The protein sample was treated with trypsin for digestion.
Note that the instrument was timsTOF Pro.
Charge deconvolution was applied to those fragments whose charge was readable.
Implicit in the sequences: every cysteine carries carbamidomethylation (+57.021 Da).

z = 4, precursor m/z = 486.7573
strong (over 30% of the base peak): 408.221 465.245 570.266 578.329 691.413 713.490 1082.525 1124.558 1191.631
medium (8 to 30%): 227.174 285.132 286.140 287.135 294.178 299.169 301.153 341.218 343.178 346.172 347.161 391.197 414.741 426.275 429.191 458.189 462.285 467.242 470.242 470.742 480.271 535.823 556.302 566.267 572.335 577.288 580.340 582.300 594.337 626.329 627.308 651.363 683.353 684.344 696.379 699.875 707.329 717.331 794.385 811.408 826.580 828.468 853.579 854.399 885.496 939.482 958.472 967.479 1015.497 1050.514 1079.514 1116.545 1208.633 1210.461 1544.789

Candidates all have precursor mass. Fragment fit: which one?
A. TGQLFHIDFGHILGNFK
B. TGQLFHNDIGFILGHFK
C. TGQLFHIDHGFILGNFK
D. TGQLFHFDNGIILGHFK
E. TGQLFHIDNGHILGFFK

Answer: A, TGQLFHIDFGHILGNFK. Match counts for b and y ions: 13 for A, 4 for B, 9 for C, 4 for D and 4 for E.

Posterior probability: 99%
Interpreted peaks: b3+ 287.135 | y2+ 294.178 | internal GQL 299.169 | y3-NH3+ 391.197 | y3+ 408.221 | y7++ 414.741 | y4+ 465.245 | y5+ 578.329 | b11++ 627.308 | b6+ 684.344 | y6+ 691.413 | y7+ 828.468 | y8+ 885.496 | b10+ 1116.545 | y13+ 1544.789